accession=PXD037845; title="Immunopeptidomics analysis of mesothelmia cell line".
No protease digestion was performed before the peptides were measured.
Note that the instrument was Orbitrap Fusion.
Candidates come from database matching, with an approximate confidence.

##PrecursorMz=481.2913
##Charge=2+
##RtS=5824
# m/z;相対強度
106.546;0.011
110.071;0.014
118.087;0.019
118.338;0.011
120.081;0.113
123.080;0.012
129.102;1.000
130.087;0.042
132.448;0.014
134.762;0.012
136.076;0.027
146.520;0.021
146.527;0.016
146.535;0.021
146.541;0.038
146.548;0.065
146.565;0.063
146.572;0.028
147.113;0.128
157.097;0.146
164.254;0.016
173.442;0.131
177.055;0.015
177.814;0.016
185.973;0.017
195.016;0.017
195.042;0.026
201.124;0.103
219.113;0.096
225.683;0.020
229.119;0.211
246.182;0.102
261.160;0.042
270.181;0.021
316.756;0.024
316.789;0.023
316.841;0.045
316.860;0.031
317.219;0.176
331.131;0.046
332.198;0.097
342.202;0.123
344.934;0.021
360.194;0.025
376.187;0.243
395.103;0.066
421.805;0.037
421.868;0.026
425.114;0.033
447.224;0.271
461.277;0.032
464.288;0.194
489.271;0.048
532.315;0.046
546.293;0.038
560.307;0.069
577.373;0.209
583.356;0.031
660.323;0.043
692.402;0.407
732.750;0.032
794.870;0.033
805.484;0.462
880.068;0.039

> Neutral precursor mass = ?
That works out to 960.568 Da: (m/z − 1.00728) × 2.

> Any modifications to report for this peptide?
Negative.

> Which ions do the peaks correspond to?
m/z 129.102: a2
m/z 805.484: y7
m/z 692.402: y6
m/z 447.224: int(DLFA)
m/z 376.187: int(DLF)
m/z 229.119: int(LD)
m/z 577.373: y5
m/z 464.288: y4
m/z 317.219: y3
m/z 157.097: b2
m/z 147.113: y1
m/z 342.202: int(LDL)
m/z 120.081: Imm-F
m/z 201.124: int(LD-CO)
m/z 246.182: y2
m/z 332.198: int(LFA)
m/z 219.113: int(FA)
m/z 489.271: int(LDLF)
m/z 130.087: y1-NH3
m/z 261.160: int(LF)
m/z 270.181: b3

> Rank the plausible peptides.
GVLDLFAVK (prob. 99%)

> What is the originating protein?
1-phosphatidylinositol 4,5-bisphosphate phosphodiesterase epsilon-1 (PLCE1, Q9P212), residues 934 to 942.

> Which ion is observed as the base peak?
m/z 129.102 is due to a2, that is, the first 2 residues (GV), charge 1+, minus CO.

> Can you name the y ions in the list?
y1, y2, y3, y4, y5, y6 and y7.

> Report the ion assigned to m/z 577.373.
Identity of m/z 577.373: y5 - the last 5 residues (LFAVK), charge 1+.